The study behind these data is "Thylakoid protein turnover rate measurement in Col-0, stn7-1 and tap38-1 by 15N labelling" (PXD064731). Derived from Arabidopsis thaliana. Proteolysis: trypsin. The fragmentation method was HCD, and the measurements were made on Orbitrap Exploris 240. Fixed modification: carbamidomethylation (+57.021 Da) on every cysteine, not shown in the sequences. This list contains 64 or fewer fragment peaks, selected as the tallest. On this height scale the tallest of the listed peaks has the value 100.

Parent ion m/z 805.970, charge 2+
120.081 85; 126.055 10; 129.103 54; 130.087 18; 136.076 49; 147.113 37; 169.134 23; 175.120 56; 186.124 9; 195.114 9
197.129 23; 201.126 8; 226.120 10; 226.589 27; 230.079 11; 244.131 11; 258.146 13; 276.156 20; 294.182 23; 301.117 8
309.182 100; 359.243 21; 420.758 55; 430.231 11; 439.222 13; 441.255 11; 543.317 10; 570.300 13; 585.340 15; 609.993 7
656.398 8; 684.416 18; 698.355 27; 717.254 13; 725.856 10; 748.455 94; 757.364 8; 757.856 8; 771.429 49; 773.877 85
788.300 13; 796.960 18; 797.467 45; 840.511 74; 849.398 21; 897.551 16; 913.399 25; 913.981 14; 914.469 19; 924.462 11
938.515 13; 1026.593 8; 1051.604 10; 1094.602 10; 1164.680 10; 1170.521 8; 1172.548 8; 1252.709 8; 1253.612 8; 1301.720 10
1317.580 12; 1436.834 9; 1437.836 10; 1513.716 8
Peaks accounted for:
m/z 175.120: y1 +R
m/z 359.243: y3 +AL
m/z 585.340: y5 +PE
m/z 840.511: y7 +VR
m/z 420.758: y7 2+
m/z 684.416: y12 2+
m/z 748.455: y13 2+ +K
m/z 244.131: b2 +DK
m/z 430.231: b4 +SV
m/z 543.317: b5 +L
m/z 656.398: b6 +I
m/z 771.429: b7 +D
m/z 1026.593: b9 +VR
m/z 1252.709: b11 +PE
m/z 1436.834: b13 +AL
m/z 938.515: y8-NH3
m/z 1051.604: y9-NH3
m/z 1164.680: y10-NH3
m/z 226.120: b2-H2O
m/z 796.960: precursor-H2O 2+
m/z 797.467: precursor-NH3 2+
m/z 1437.836: b13 isotope
Interpretation: DKSVLIDVRPEALR (confidence 0.99)
Mods: none; Chemical formula: C70H123N21O22; Bond coverage: 9 of 13; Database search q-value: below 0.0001; Observed mass: 1609.925 Da; Order not shown by the fragments: S3-V4, V8-R9, P10-E11, A12-L13